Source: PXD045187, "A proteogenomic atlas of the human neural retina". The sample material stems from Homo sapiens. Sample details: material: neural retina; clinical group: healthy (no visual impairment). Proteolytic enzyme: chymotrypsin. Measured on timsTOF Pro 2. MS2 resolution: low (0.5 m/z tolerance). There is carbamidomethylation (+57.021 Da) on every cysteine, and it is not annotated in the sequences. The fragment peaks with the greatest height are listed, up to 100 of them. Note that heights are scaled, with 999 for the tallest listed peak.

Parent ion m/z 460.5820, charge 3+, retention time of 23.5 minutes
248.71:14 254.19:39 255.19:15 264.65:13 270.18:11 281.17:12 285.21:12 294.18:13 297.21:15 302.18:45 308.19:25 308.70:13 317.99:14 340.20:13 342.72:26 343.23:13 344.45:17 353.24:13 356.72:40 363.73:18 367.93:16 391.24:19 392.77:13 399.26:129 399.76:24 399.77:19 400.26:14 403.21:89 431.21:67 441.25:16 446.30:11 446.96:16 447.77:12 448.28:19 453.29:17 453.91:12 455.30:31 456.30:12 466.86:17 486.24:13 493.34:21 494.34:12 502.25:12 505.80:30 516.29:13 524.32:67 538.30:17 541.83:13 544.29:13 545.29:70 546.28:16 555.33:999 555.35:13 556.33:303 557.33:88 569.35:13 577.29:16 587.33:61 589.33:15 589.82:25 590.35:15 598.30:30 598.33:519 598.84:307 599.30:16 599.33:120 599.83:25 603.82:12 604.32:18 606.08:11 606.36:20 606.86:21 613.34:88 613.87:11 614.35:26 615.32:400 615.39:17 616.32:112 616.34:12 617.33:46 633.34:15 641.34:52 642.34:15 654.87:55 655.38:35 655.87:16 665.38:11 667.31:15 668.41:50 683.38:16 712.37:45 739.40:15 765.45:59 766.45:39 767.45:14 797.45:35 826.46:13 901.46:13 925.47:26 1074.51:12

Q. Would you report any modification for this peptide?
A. No, none.

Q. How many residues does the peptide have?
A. The peptide is 11 residues long.

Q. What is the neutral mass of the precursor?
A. 1378.724 Da, i.e. (m/z − 1.00728) × 3.

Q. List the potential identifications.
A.
1. AINRCPLPRPW - 99%

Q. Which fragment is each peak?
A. [(302.18, "y(2)"), (308.19, "b(5)++"), (356.72, "b(6)++"), (399.26, "y(9)+++"), (455.30, "b(4)"), (456.30, "b(4) isotope"), (555.33, "y(4)"), (598.33, "y(9)++"), (615.32, "b(5)"), (654.87, "y(10)++"), (668.41, "y(5)"), (712.37, "b(6)"), (765.45, "y(6)"), (925.47, "y(7)")]

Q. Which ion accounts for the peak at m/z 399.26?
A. The ion y(9)+++ gives the peak at m/z 399.26; it corresponds to the last 9 residues (NRCPLPRPW), charge 3+.